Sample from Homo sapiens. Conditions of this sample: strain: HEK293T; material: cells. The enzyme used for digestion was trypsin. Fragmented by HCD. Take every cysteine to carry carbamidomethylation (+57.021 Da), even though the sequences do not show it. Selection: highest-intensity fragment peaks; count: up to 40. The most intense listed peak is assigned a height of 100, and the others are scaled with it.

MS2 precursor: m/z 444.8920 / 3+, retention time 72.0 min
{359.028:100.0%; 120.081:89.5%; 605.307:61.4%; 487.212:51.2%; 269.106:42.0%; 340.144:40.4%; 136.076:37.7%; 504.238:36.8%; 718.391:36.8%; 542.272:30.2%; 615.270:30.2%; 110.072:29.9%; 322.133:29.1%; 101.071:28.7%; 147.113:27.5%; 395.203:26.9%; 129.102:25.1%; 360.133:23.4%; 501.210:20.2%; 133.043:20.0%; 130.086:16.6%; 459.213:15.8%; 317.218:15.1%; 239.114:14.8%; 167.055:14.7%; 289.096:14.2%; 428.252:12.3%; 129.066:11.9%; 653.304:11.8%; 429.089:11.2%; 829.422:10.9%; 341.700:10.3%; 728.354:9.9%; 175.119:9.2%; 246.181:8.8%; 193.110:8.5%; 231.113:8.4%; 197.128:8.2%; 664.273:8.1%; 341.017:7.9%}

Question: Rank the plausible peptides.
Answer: HMAFQLCQAVK
Confidence: almost certain, 99%
Competing matches: nothing close

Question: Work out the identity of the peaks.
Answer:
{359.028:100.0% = ?; 120.081:89.5% = imm F; 605.307:61.4% = y5; 487.212:51.2% = b4; 269.106:42.0% = b2; 340.144:40.4% = b3; 136.076:37.7% = ?; 504.238:36.8% = ?; 718.391:36.8% = y6; 542.272:30.2% = ?; 615.270:30.2% = b5; 110.072:29.9% = imm H; 322.133:29.1% = b3-H2O; 101.071:28.7% = imm Q; 147.113:27.5% = y1; 395.203:26.9% = ?; 129.102:25.1% = y1-H2O; 360.133:23.4% = internal CQA; 501.210:20.2% = ?; 133.043:20.0% = imm C(cam); 130.086:16.6% = y1-NH3; 459.213:15.8% = a4; 317.218:15.1% = y3; 239.114:14.8% = ?; 167.055:14.7% = ?; 289.096:14.2% = internal CQ; 428.252:12.3% = y4-NH3; 129.066:11.9% = ?; 653.304:11.8% = ?; 429.089:11.2% = ?; 829.422:10.9% = y7-NH3; 341.700:10.3% = ?; 728.354:9.9% = b6; 175.119:9.2% = ?; 246.181:8.8% = y2; 193.110:8.5% = ?; 231.113:8.4% = ?; 197.128:8.2% = ?; 664.273:8.1% = ?; 341.017:7.9% = ?}

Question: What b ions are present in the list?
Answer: b2, b3, b4, b5 and b6.

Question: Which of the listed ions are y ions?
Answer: y1, y2, y3, y5 and y6.

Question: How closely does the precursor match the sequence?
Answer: Theoretical m/z = 444.8899, thus error = +4.7 ppm.

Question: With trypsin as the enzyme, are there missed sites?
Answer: No missed cleavages.